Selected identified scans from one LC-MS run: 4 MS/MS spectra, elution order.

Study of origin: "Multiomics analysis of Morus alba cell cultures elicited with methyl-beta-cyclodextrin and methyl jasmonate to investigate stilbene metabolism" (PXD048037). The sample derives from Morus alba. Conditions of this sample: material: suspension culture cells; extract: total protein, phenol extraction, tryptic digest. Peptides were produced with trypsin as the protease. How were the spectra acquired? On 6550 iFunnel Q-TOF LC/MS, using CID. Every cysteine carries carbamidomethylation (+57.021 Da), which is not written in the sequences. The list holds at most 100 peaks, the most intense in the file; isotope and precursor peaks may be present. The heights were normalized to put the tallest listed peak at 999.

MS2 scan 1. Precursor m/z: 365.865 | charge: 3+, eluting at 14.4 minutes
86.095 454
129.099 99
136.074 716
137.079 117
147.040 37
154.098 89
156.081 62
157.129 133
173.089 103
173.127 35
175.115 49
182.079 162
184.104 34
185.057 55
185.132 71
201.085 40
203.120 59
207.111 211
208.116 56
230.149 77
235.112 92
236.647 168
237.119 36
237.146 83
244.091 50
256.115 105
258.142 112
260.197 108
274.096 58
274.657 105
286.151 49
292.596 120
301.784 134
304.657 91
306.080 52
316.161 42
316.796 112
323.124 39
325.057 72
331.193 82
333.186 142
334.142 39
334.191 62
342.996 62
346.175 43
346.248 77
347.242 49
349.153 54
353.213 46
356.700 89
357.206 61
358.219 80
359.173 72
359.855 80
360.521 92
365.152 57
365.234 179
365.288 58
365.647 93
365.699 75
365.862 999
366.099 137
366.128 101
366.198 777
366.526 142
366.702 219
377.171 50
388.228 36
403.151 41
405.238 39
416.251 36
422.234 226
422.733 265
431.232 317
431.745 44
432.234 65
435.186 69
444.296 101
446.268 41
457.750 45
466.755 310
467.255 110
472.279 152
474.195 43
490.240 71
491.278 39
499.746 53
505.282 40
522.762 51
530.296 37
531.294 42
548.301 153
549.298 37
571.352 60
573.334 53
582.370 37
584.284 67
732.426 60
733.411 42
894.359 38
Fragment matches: 346.25 = y3+ +AKK, 548.30 = y5+ +SD, 274.66 = y5++, 331.19 = y6++ +L, 732.43 = y7+ +A, 431.23 = y8++ +E, 466.76 = y9++ +A, 235.11 = b2+ +YA, 435.19 = b4+ +EA, 530.30 = y5-H2O+, 422.23 = y8-H2O++, 422.73 = y8-NH3++, 457.75 = y9-H2O++, 207.11 = a2+, 359.86 = precursor-H2O+++, 365.86 = precursor+++, 86.10 = immonium L/I, 136.07 = immonium Y, 137.08 = immonium Y M+1, 208.12 = a2+ M+1, 366.20 = precursor+++ M+1, 467.26 = y9++ M+1
Putative peptide: YAEALSDAKK
Estimated confidence: 0.90
Matched intensity: 48%; Backbone bonds with an ion: 6 of 9

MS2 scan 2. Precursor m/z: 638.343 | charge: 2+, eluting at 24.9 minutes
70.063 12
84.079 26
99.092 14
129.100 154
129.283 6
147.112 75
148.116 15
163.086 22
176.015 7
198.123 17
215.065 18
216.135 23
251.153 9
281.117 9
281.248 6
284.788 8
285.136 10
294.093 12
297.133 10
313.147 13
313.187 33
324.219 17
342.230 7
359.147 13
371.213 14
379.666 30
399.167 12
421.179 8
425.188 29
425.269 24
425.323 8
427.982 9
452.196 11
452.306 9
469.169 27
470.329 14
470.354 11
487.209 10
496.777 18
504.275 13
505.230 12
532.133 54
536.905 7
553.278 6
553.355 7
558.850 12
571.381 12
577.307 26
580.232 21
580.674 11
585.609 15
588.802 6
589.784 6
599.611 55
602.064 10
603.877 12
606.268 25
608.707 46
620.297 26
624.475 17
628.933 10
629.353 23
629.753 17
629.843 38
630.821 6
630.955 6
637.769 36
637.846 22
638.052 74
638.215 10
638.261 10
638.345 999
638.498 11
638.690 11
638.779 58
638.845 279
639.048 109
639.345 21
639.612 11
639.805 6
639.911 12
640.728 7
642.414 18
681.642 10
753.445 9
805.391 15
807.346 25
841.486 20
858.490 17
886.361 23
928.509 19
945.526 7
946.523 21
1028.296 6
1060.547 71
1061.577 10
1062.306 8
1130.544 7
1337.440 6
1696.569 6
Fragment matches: 147.11 = y1+ +K, 470.33 = y4+ +PLL, 571.38 = y5+ +T, 642.41 = y6+ +A, 858.49 = y8+ +SE, 945.53 = y9+ +S, 1060.55 = y10+ +D, 216.14 = b2+ +SK, 505.23 = b5+ +DSS, 452.20 = b9++, 129.10 = y1-H2O+, 753.45 = y7-H2O+, 928.51 = y9-NH3+, 198.12 = b2-H2O+, 313.15 = b3-H2O+, 487.21 = b5-H2O+, 886.36 = b9-NH3+, 70.06 = immonium P, 84.08 = immonium K-NH3, 148.12 = y1+ M+1
Putative peptide: SKDSSEATPLLK
Estimated confidence: 0.99
Matched intensity: 17%; Backbone bonds with an ion: 9 of 11

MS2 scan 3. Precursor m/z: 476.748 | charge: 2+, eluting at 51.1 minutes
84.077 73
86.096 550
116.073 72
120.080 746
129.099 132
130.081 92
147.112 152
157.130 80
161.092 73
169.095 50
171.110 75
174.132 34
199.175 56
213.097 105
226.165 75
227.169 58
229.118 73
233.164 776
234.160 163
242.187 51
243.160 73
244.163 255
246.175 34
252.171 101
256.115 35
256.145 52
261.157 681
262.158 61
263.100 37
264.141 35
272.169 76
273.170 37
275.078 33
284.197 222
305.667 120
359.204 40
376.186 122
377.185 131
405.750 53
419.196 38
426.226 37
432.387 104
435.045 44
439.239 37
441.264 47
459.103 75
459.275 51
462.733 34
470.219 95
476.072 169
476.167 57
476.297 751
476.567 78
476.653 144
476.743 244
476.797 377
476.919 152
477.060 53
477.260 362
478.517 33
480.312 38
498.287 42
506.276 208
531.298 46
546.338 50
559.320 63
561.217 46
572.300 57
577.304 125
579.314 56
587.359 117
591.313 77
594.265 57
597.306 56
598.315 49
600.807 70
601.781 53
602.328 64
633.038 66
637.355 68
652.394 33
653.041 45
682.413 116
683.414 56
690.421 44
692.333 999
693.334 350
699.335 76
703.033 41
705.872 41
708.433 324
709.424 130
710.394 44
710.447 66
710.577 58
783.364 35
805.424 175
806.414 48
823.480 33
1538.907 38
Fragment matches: 272.17 = y2+ +PR, 359.20 = y3+ +S, 506.28 = y4+ +F, 577.30 = y5+ +A, 692.33 = y6+ +D, 805.42 = y7+ +L, 261.16 = b2+ +FL, 376.19 = b3+ +D, 233.16 = a2+, 476.74 = precursor++, 229.12 = internal-LD, 86.10 = immonium L/I, 120.08 = immonium F, 262.16 = b2+ M+1, 693.33 = y6+ M+1
Putative peptide: FLDAFSPR
Estimated confidence: 0.99
Matched intensity: 41%; Backbone bonds with an ion: 6 of 7

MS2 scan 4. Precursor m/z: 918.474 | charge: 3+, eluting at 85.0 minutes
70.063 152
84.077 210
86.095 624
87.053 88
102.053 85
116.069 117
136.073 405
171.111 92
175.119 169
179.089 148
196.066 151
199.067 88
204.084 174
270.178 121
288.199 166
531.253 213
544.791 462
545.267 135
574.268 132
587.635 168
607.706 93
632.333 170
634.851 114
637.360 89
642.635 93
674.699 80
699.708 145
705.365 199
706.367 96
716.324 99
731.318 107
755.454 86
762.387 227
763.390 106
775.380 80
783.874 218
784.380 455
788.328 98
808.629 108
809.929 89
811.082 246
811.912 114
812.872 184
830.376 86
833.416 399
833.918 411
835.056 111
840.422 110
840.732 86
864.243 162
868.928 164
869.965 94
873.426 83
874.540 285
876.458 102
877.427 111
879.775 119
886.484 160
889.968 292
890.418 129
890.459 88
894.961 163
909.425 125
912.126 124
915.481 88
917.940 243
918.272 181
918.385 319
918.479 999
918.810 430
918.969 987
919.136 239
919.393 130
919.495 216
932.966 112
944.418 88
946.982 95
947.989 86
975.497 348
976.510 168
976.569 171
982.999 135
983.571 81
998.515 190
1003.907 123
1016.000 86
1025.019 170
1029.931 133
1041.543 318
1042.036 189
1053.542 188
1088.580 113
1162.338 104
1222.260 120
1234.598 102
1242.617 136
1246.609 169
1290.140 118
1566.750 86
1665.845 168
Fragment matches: 175.12 = y1+ +R, 288.20 = y2+ +I, 705.37 = y6+, 762.39 = y7+ +G, 975.50 = y10+ +GGV, 1088.58 = y11+ +I, 544.79 = y11++, 1041.54 = y20++, 1242.62 = y23++ +CEL, 270.18 = b3+ +VGI, 632.33 = b11++, 1566.75 = b14+ +SSE, 783.87 = b14++, 1665.85 = b15+ +V, 833.42 = b15++, 889.97 = b16++ +I, 946.98 = b18++ +GG, 1025.02 = b20++ +VG, 1053.54 = b21++ +G, 1290.14 = b25++, 1016.00 = b20-H2O++, 70.06 = immonium P, 86.10 = immonium L/I, 706.37 = y6+ M+1, 763.39 = y7+ M+1, 833.92 = b15++ M+1, 1042.04 = y20++ M+1
Putative peptide: VGICELPFHPISSEVIGGVGGTCVIR
Estimated confidence: 0.90
Matched intensity: 32%; Backbone bonds with an ion: 12 of 25